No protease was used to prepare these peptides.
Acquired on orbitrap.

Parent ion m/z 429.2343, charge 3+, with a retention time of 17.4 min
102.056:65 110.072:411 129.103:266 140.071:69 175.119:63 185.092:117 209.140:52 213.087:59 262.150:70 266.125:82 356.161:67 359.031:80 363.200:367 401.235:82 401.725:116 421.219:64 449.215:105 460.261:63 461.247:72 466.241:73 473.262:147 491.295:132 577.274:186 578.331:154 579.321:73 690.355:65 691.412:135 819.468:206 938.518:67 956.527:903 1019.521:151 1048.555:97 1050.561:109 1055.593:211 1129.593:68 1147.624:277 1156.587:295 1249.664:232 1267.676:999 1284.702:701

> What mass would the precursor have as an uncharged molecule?
Applying (m/z − 1.00728) × 3 yields 1284.681 Da.

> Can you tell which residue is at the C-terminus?
Arginine, i.e. R.

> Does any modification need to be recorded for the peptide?
No, none.

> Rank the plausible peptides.
ETVHQLSKTSR
Certainty: 99%

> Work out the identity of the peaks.
175.12  y1
262.15  y2
363.20  y3
491.30  y4
578.33  y5
691.41  y6
819.47  y7
956.53  y8
1055.59  y9
401.24  y7-H2O++
401.73  y7-NH3++
938.52  y8-H2O
213.09  b2-H2O
449.22  b4-H2O
577.27  b5-H2O
690.36  b6-H2O
102.06  a1
266.13  int. HQ
466.24  int. TVHQ
110.07  H immonium

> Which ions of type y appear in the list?
y1, y2, y3, y4, y5, y6, y7, y8 and y9.